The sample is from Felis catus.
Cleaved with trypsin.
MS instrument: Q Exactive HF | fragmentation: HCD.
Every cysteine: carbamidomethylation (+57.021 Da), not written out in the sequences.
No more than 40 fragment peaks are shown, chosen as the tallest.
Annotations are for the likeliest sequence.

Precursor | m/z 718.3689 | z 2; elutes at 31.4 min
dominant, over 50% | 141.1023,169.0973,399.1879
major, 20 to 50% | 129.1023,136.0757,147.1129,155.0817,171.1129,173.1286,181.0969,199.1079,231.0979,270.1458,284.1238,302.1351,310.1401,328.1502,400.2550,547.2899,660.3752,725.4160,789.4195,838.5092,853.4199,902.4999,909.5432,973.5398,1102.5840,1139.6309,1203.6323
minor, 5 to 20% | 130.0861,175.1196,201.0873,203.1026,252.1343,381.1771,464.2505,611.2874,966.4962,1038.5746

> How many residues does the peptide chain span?
13 residues.

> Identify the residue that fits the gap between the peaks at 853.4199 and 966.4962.
The two peaks differ by 113.0763; this matches leucine or isoleucine (L/I), residue mass 113.0841.

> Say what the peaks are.
a2 141.1023; b2 169.0973; b4 399.1879; y7-CH4SO 789.4195; y8-CH4SO 902.4999; y9-CH4SO 973.5398; PTE internal 328.1502; y5-CH4SO 547.2899; y1-H2O 129.1023; y1 147.1129; PTE-H2O internal 310.1401; y6-CH4SO 660.3752; b3 270.1458; y11-CH4SO 1203.6323; y10-CH4SO 1102.5840; TEA internal 302.1351; y7 853.4199; y4-CH4SO 400.2550; TEA-H2O internal 284.1238; b4-H2O 381.1771; y4 464.2505; b3-H2O 252.1343; y5 611.2874; y1-NH3 130.0861; y8 966.4962

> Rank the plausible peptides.
APTEALEIM(ox)M(ox)GLK [secure]

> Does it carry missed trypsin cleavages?
There are none.

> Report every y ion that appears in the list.
y1, y4, y5, y7 and y8.

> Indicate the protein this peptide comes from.
Microtubule-associated protein (MAP4, A0ABI8AQJ9), residues 237 to 249.